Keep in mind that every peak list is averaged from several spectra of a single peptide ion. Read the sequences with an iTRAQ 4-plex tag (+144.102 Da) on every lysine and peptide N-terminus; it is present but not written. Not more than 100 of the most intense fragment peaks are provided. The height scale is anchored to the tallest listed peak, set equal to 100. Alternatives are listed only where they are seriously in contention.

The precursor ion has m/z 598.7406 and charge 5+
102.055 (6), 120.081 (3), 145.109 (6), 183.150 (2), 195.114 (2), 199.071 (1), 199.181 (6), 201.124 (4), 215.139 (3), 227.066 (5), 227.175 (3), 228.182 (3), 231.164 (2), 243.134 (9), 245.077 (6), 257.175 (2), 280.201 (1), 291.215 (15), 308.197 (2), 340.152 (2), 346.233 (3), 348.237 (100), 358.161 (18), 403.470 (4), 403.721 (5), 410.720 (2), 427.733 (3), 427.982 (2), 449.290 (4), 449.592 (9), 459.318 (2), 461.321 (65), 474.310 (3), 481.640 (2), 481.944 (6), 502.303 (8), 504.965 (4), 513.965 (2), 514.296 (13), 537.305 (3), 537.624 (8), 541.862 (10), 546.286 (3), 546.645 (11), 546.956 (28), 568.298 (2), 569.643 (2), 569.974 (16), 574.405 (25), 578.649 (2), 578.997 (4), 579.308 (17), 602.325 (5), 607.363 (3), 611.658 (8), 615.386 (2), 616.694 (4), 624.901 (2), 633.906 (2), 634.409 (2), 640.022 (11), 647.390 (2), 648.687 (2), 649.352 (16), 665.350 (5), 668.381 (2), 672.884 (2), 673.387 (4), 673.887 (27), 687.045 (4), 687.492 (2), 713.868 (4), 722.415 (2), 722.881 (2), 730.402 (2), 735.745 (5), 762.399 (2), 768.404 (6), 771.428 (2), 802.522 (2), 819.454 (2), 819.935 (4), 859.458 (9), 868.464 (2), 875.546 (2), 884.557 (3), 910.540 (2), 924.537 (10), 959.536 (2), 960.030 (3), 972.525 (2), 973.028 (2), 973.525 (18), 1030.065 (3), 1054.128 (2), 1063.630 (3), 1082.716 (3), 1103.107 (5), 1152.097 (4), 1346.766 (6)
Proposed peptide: KKGPRT(+79.97)PS(+79.97)PPPPILEDIILGK - 99%
Mods: phosphorylation on T6 and phosphorylation on S8
Chemical formula: C120[13C]12H227N31[15N]4O38P2
Share of listed intensity explained: 71%
Bonds covered: 12 of 20
From protein: Zinc finger CCCH domain-containing protein 13 (Zc3h13, E9Q784)
Residues: 258-278
Peaks accounted for: y1 at 291.215, y2 at 348.237, y3 at 461.321, y3++ at 231.164, y4 at 574.405, y5 at 687.492, y6 at 802.522, b8++ at 722.881, b10++ at 819.935, b10+++ at 546.956, b11++ at 868.464, b11+++ at 579.308, b12+++ at 611.658, b13++ at 973.525, b13+++ at 649.352, b14++ at 1030.065, b14+++ at 687.045, b16++ at 1152.097, b16+++ at 768.404, b6-H3PO4 at 1082.716, b6-H3PO4++ at 541.862, b8-H3PO4 at 1346.766, b8-H3PO4++ at 673.887, b8-H2O++ at 713.868, b9-H3PO4++ at 722.415, b9-H2O++ at 762.399, b11-H2O++ at 859.458, b13-H3PO4++ at 924.537, b16-H3PO4++ at 1103.107, internal PP at 195.114, internal IL-CO at 199.181, internal LE-CO at 215.139, internal ED-H2O at 227.066, internal IL at 227.175, internal LE at 243.134, internal ED at 245.077, internal PPI at 308.197, internal LED-H2O at 340.152, internal LED at 358.161, internal PPPPI at 502.303, internal PILED at 568.298, internal PPPPIL at 615.386, internal PPILED at 665.350, imm. E at 102.055, tag ion at 145.109

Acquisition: The sample derives from Mus musculus. Fragmentation method: HCD.